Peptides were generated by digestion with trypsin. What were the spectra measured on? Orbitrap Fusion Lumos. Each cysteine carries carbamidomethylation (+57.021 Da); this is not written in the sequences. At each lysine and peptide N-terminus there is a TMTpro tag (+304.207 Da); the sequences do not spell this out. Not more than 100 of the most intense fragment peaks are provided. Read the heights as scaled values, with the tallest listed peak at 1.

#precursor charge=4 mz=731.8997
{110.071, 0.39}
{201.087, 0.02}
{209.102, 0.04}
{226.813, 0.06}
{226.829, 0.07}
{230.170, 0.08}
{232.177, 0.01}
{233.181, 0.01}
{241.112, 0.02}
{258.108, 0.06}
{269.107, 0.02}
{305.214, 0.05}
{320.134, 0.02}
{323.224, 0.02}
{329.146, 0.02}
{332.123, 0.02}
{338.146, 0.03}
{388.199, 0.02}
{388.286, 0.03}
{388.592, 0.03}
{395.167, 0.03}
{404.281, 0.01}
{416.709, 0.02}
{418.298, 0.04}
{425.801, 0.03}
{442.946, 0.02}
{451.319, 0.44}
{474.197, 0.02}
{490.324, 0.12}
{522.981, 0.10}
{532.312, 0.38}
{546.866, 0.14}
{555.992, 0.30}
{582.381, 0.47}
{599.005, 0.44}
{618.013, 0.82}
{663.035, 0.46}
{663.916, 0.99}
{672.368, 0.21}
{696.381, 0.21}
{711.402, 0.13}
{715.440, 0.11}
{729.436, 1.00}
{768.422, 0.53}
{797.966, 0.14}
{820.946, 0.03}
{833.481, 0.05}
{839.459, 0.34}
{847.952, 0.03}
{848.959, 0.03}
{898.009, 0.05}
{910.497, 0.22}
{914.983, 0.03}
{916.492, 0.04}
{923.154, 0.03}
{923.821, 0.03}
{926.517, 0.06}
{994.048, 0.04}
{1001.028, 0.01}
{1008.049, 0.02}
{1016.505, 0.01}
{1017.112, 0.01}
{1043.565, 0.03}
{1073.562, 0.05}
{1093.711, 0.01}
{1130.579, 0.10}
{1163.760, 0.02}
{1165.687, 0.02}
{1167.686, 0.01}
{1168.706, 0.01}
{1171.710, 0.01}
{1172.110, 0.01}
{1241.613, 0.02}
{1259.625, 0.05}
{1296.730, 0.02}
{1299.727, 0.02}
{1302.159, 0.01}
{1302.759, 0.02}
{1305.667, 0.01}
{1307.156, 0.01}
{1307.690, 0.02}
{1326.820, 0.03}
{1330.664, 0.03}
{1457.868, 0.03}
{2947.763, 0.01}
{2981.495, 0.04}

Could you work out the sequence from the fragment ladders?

Charge 4+ and m/z 731.8997 put the neutral mass of the precursor at 2923.570 Da.

y series | from C-terminus | start H2O + H+ (19.018):
y1 451.319: +432.301 = K(+304.21)
y3 711.402: +260.083 = a gap that could be E + M
y4 768.422: +57.020 = G
y5 839.459: +71.037 = A
y6 910.497: +71.038 = A
y7 1073.562: +163.065 = Y
y8 1130.579: +57.017 = G
y9 1259.625: +129.046 = E
y10 1330.664: +71.039 = A
From the last y ion to the whole peptide (MH+): 1593.91 = unidentified residues

b series, read from the N-terminus, beginning at a proton (1.007):
b1 418.298: +417.291 = L/I with the terminal +304.21
b 1163.760: +745.462 = unidentified residues
b 1326.820: +163.060 = Y
b 1457.868: +131.048 = M

Across the two ladders, b 1457.868 to the complement of y 1330.664: 137.05 = H

Sequence with mass gaps: L<745.462>YMHAEGYAAG<260.083>K. L stands for leucine or isoleucine, which have the same mass.

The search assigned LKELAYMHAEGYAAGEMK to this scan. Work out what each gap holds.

745.462: K[TMTpro]ELA, 745.466 by calculation
260.083: EM, 260.083 by calculation
Its calculated mass is 2923.576 Da, and the precursor gives 2923.570.

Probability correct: 0.99
Peak labels: 451.319 (y1 +K), 711.402 (y3 +EM), 768.422 (y4 +G), 839.459 (y5 +A), 910.497 (y6 +A), 1073.562 (y7 +Y), 1130.579 (y8 +G), 1259.625 (y9 +E), 1330.664 (y10 +A), 418.298 (b1 +L), 425.801 (b2(2+) +K), 490.324 (b3(2+) +E), 546.866 (b4(2+) +L), 1163.760 (b5 +A), 582.381 (b5(2+)), 1326.820 (b6 +Y), 663.916 (b6(2+)), 1457.868 (b7 +M), 729.436 (b7(2+)), 797.966 (b8(2+) +H), 532.312 (b8(3+)), 833.481 (b9(2+) +A), 555.992 (b9(3+)), 898.009 (b10(2+) +E), 599.005 (b10(3+)), 926.517 (b11(2+) +G), 618.013 (b11(3+)), 1008.049 (b12(2+) +Y), 672.368 (b12(3+)), 1043.565 (b13(2+) +A), 1172.110 (b16(2+) +AGE), 1241.613 (y9-H2O), 201.087 (internal-AE), 209.102 (internal-HA), 241.112 (internal-MH-CO), 258.108 (internal-AEG), 269.107 (internal-MH), 320.134 (internal-HAE-H2O), 329.146 (internal-AAGE), 338.146 (internal-HAE), 395.167 (internal-HAEG), 110.071 (Imm-H), 305.214 (intact tag)